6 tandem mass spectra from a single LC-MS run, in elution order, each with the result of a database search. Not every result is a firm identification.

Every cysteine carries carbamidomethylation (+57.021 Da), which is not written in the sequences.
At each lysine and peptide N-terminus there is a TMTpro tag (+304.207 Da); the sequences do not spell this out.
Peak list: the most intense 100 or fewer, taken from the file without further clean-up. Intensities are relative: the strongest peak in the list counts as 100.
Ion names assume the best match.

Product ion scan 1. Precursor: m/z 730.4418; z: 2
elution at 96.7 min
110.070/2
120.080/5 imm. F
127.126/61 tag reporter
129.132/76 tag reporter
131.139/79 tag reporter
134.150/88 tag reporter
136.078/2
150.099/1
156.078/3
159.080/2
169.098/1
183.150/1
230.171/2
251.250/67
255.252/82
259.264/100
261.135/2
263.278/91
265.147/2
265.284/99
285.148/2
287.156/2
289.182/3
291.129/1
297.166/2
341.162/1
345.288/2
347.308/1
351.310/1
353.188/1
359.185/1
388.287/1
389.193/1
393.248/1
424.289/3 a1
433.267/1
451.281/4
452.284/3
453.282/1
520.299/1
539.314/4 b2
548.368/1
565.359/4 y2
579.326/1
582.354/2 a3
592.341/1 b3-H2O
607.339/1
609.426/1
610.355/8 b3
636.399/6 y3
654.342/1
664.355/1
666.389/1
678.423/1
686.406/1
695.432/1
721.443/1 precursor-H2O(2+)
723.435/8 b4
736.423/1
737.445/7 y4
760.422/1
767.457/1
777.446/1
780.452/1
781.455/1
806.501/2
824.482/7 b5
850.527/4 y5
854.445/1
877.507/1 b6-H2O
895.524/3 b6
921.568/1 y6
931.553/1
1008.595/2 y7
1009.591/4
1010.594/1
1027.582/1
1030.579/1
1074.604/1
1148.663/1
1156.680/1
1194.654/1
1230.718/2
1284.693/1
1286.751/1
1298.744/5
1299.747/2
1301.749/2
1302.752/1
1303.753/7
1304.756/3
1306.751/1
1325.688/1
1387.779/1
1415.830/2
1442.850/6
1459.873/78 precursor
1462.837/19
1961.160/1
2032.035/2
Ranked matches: {"FSALTANK": "90%"}
Intensity explained: 44%; Bond coverage: 6 of 7; Observed mass: 1458.869 Da

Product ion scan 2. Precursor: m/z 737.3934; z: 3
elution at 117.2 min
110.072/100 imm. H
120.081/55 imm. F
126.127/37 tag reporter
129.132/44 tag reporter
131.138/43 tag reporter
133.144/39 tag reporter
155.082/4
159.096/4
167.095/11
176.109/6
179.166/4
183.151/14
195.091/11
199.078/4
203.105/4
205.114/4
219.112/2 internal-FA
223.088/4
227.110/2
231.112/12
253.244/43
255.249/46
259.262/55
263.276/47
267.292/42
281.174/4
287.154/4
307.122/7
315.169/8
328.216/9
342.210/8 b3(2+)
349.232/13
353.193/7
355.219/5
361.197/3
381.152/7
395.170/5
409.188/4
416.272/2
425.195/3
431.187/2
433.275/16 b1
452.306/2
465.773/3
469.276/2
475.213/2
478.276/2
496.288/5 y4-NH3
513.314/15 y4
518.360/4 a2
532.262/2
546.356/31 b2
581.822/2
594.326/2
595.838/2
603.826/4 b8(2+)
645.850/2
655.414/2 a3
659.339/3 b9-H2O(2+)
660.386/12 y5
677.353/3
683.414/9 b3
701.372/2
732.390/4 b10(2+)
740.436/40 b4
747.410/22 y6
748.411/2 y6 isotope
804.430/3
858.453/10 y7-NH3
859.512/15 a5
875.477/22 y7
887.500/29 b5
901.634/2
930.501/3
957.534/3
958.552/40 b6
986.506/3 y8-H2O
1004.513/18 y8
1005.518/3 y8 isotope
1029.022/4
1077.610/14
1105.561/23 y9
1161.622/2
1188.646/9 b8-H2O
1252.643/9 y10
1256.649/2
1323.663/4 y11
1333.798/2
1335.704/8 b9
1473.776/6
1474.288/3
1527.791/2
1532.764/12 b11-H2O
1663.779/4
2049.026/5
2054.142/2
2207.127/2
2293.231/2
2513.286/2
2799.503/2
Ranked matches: {"QLHGFAFTEQSFPIQR": "99%"}
Intensity explained: 59%; Bond coverage: 12 of 15; Observed mass: 2209.158 Da

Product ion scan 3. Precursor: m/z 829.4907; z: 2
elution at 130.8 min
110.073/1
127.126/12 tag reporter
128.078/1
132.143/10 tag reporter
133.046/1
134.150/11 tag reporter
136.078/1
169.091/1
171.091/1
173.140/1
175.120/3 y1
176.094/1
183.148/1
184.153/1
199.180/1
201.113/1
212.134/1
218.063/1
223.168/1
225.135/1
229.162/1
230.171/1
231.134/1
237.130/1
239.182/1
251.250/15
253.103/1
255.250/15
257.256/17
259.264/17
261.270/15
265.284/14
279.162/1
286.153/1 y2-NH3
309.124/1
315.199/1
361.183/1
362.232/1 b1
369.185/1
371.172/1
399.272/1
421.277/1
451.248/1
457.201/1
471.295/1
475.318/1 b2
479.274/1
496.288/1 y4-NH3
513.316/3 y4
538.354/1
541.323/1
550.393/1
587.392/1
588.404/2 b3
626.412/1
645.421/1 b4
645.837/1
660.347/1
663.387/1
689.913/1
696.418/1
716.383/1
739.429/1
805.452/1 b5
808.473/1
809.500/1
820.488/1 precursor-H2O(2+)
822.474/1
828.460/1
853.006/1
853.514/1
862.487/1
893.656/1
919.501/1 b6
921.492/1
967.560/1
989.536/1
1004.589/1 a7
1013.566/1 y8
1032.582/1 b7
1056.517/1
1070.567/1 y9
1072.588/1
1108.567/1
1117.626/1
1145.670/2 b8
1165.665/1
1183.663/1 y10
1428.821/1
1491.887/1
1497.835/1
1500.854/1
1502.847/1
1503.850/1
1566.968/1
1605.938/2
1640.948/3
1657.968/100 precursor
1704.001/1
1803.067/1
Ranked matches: {"GLLGCNIIPLQR": "90%"}
Intensity explained: 53%; Bond coverage: 9 of 11; Source protein: 26S proteasome non-ATPase regulatory subunit 9 (Psmd9, G3H256); Observed mass: 1656.967 Da

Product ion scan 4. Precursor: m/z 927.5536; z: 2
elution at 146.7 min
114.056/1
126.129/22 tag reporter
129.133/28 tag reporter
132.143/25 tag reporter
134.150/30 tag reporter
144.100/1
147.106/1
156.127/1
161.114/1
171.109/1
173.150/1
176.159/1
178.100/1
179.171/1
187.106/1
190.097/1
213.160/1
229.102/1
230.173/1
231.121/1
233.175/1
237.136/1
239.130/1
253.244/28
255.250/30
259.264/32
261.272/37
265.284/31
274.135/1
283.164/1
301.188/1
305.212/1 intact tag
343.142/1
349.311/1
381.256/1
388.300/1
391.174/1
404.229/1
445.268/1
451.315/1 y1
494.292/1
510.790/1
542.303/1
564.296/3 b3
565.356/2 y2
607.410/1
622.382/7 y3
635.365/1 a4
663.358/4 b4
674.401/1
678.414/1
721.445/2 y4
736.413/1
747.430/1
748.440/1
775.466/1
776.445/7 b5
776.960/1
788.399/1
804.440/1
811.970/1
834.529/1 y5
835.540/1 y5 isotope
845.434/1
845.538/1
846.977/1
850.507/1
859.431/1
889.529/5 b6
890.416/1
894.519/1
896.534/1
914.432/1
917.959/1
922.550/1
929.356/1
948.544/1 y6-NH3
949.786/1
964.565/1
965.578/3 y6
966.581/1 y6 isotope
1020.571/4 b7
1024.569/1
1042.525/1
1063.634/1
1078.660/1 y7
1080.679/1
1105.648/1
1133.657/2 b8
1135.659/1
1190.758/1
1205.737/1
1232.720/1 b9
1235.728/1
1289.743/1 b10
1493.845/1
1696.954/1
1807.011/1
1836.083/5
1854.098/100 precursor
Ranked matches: {"GSDVIIMLVGNK": "90%"}
Intensity explained: 57%; Bond coverage: 9 of 11; Observed mass: 1853.093 Da

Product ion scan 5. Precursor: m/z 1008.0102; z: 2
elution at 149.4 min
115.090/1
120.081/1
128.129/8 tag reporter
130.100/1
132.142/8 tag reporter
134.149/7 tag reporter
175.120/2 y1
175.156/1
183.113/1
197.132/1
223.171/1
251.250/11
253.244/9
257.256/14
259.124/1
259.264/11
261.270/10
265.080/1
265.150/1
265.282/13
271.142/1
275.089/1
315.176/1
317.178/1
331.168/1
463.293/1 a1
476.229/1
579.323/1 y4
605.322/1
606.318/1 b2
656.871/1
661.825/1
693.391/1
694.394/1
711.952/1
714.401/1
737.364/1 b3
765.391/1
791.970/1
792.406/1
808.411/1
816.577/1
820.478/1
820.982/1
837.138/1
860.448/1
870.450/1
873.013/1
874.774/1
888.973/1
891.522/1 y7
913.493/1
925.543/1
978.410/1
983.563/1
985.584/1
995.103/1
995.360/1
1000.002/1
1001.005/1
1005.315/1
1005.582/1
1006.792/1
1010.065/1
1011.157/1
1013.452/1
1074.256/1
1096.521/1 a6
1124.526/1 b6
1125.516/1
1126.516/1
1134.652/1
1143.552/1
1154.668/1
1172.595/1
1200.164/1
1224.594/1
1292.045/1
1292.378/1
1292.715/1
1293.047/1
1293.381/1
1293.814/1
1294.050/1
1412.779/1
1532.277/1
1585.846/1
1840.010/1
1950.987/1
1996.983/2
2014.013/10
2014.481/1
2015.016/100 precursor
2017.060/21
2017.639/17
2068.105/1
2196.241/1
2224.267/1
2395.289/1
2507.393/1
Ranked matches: {"WDMCNLVVNLQYR": "60%"}
Observed mass: 2014.006 Da

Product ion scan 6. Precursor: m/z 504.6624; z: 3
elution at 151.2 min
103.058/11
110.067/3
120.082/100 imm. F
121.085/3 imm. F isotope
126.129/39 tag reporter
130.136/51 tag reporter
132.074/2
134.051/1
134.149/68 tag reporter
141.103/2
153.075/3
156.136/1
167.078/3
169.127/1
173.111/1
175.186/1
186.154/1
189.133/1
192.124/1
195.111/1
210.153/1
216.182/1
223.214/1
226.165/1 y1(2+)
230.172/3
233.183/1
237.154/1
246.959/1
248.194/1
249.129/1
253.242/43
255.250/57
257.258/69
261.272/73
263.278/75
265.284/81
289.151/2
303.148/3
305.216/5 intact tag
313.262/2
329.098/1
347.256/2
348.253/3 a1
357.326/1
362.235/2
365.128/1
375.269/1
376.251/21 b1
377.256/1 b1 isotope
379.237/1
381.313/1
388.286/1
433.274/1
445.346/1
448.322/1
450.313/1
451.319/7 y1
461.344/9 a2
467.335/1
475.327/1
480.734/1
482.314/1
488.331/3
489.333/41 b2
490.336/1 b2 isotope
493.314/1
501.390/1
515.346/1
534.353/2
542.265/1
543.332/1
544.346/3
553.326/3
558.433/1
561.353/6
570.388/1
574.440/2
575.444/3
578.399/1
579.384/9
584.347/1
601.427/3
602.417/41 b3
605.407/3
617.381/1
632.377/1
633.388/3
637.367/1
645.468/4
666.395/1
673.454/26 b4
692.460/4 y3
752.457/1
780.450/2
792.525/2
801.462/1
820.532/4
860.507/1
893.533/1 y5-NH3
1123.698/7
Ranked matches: {"AILAFLQK": "99%"}
Intensity explained: 44%; Bond coverage: 6 of 7; Observed mass: 1510.965 Da

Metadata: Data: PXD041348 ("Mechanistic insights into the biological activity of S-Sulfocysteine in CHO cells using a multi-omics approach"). This sample is of Cricetulus griseus origin. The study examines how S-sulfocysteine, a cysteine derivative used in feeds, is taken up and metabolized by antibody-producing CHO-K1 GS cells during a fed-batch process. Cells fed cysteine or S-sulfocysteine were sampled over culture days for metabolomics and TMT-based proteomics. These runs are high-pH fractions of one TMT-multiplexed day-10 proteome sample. Sample details: run type: fraction series; strain: CHO-K1 GS; material: cells; extract: tryptic peptides, high pH reversed-phase fraction; fraction: fraction 4. Proteolysis was carried out with trypsin. Measurements were performed with timsTOF Pro as the instrument.